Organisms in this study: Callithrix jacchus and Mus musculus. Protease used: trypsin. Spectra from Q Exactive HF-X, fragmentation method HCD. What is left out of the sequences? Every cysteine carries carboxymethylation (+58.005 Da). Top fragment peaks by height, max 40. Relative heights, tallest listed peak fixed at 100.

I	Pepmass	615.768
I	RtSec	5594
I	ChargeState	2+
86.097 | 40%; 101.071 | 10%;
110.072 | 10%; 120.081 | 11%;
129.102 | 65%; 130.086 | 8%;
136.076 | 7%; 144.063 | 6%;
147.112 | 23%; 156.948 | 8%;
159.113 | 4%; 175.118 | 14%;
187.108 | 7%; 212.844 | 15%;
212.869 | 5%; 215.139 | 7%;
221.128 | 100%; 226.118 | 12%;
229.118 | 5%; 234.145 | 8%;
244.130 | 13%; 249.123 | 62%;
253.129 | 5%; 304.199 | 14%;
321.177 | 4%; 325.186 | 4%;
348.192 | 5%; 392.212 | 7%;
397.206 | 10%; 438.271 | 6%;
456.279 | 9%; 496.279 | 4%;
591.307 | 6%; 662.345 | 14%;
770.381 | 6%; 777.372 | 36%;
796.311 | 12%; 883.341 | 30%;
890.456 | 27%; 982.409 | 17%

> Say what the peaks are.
[(147.112, "y1"), (234.145, "y2"), (321.177, "y3"), (392.212, "y4"), (796.311, "y8"), (883.341, "y9"), (982.409, "y10"), (249.123, "b2"), (348.192, "b3"), (129.102, "y1-H2O"), (130.086, "y1-NH3"), (221.128, "a2"), (159.113, "int VS-CO"), (187.108, "int VS"), (226.118, "int VSG-H2O"), (244.130, "int VSG"), (120.081, "F immonium")]

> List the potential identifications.
TFVSGACDASSK
Conf.: 0.99

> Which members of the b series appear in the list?
b2 and b3.